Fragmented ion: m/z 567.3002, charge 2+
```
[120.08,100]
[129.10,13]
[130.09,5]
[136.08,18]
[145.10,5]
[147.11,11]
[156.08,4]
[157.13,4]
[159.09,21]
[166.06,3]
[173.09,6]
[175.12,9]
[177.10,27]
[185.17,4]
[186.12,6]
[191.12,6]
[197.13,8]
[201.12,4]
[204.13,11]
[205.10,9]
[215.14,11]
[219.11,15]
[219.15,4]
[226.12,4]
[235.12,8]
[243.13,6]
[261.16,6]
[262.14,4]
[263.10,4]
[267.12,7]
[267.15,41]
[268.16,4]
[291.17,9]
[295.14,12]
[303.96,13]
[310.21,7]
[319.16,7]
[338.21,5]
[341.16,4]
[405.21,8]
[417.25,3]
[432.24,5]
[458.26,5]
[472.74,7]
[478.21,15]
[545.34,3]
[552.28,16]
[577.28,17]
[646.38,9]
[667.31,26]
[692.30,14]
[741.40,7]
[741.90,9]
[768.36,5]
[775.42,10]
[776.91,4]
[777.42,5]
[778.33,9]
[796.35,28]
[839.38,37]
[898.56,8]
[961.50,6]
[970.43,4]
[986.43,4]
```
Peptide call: ATWETILDGK
Confidence in the match: 99%
Alternative assignments: none found
Theoretical neutral mass: 1132.5764 Da
Error: +8.3 ppm
Bond coverage: 8 of 9
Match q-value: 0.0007
Assignments: y1 147.11 | y2 204.13 | y3 319.16 | y4 432.24 | y5 545.34 | y6 646.38 | y7 775.42 | y8 961.50 | b2 173.09 | y1-H2O 129.10 | y1-NH3 130.09 | y2-H2O 186.12 | y8-NH3++ 472.74 | b3-H2O 341.16 | a2 145.10 | imm. W 159.09

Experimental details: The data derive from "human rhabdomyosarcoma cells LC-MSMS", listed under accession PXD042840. This one is from Homo sapiens. Sample conditions: strain: RD cell line; EV-A71 strain H; material: cells; medium: DMEM with 2% FBS; treatment: EV-A71 infection + vehicle (PBS); dose: MOI 0.01; time: 24 h. The digest was prepared with trypsin. Fragment spectra were generated by HCD and measured on Q Exactive HF.